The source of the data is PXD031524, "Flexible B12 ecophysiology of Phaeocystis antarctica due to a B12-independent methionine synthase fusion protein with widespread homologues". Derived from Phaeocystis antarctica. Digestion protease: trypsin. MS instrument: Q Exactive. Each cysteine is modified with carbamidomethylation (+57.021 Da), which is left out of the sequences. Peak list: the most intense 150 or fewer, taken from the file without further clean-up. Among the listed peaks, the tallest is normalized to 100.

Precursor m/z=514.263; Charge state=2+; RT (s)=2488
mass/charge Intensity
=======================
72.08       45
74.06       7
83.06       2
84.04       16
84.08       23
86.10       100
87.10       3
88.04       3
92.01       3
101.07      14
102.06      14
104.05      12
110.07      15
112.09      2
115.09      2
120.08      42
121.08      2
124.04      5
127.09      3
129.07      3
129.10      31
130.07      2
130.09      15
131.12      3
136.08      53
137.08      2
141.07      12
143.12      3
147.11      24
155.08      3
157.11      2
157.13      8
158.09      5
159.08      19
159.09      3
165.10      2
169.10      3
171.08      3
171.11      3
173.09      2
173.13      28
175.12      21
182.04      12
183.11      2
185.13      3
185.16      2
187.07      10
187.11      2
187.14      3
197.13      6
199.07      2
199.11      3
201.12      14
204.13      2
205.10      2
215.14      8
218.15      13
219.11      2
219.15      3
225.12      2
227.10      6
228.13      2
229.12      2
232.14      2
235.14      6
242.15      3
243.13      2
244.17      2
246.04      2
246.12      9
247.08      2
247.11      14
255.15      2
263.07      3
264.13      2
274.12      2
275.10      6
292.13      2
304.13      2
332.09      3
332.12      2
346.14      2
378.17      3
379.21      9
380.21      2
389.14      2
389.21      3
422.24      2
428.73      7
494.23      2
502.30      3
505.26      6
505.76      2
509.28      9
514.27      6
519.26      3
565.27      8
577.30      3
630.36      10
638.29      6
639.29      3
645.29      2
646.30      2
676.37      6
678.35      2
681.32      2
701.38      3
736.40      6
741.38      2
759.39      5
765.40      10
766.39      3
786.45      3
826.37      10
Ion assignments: 147.11 [y1] | 218.15 [y2] | 422.24 [y4] | 509.28 [y5] | 736.40 [y8] | 292.13 [b2] | 519.26 [b5] | 129.10 [y1-18] | 130.09 [y1-17] | 201.12 [y2-17] | 274.12 [b2-18] | 275.10 [b2-17] | 332.12 [b3-17] | 389.14 [b4-17] | 645.29 [b7-18] | 101.07 [a1] | 264.13 [a2] | 505.26 [prec-18^2] | 228.13 [GGL internal] | 84.04 [Q-17 immonium] | 84.08 [K-17 immonium] | 86.10 [L/I immonium] | 120.08 [F immonium] | 136.08 [Y immonium] | 87.10 [L/I immonium M+1] | 121.08 [F immonium M+1] | 137.08 [Y immonium M+1] | 505.76 [prec-18^2 M+1]
Rank 1: QYGGLSGFAK (confidence 0.99)
Chemical formula: C47H70N12O14
Calculated monoisotopic mass: 1026.5134 Da
Explained intensity: 46%
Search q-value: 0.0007
Neutral mass: 1026.511 Da